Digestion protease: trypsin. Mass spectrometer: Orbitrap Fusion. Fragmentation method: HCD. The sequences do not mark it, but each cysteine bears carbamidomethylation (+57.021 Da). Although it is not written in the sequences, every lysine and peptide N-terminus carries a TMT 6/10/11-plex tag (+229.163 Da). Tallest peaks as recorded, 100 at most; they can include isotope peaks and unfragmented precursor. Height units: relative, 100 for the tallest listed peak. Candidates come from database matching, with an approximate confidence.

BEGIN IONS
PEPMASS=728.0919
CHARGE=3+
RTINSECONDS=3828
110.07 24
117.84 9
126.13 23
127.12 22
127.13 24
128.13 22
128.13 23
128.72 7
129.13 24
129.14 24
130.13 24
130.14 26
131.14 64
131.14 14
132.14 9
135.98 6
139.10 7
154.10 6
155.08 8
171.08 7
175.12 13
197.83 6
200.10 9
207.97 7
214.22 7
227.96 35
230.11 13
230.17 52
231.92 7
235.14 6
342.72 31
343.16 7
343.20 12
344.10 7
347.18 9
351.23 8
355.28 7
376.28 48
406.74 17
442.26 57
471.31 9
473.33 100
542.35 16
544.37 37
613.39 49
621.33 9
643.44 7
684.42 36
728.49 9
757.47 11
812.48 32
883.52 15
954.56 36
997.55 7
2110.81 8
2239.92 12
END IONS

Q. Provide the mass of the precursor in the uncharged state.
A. First m/z − 1.00728, then × 3: 2181.254 Da.

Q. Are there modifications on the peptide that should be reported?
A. No, none to report.

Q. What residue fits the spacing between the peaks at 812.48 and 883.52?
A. The difference is 71.04, which corresponds to alanine (A), residue mass 71.04.

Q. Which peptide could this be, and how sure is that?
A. QLAAAQAALTQENVAPK, 0.99

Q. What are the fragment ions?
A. tag reporter (126.13), tag reporter (127.12), tag reporter (127.13), tag reporter (128.13), tag reporter (128.13), tag reporter (129.13), tag reporter (129.14), tag reporter (130.13), tag reporter (130.14), tag reporter (131.14), tag reporter (131.14), tag reporter isotope (132.14), internal AQ (200.10), internal TQ (230.11), whole tag (230.17), internal ENV (343.16), internal LTQ (343.20), y1 (376.28), b2 (471.31), y2 (473.33), b3 (542.35), y3 (544.37), b4 (613.39), y4 (643.44), b5 (684.42), y5 (757.47), b6 (812.48), b7 (883.52), b8 (954.56), y7-NH3 (997.55)

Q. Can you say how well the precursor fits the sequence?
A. Error +0.7 ppm vs. calculated m/z 728.0914.